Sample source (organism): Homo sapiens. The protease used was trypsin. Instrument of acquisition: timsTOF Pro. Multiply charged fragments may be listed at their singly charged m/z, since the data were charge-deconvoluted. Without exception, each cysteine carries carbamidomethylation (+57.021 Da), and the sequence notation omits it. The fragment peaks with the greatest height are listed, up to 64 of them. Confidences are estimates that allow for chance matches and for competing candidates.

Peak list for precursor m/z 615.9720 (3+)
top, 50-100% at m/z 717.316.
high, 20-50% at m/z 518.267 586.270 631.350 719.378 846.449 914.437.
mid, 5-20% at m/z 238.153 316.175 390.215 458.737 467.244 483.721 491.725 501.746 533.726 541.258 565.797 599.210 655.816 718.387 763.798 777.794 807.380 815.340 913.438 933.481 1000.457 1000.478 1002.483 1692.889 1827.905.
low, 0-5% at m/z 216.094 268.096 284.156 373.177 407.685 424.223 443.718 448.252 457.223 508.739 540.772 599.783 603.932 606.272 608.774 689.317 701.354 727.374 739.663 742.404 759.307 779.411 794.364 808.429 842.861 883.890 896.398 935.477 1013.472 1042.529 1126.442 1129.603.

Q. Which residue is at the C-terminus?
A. R = arginine.

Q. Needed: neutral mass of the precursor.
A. 1844.894 Da, where the mass equals 3 times (m/z − 1.00728).

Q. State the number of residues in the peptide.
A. The peptide has 15 residues.

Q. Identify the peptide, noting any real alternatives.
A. RWENMPVSQSLQTNR
Chance of being right: 99%

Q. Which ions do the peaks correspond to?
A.
ion	m/z
y3 +TNR	390.215
y4 +Q	518.267
y5 +L	631.350
y5++	316.175
y6 +S	718.387
y7 +Q	846.449
y8 +S	933.481
y8++	467.244
y10 +PV	1129.603
b4	586.270
b5 +M	717.316
b6++ +P	407.685
b7 +V	913.438
b7++	457.223
b8 +S	1000.457
y3-NH3	373.177
y6-NH3	701.354
b7-NH3	896.398
b8-H2O++	491.725
b11-H2O++	655.816
a5	689.317

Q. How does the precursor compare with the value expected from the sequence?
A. The theoretical m/z is 615.9723, which gives an error of -0.5 ppm.

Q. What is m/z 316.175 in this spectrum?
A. What appears at m/z 316.175 is y5++, namely the last 5 residues (LQTNR), charge 2+.

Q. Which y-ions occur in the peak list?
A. y3, y4, y5, y6, y7, y8 and y10.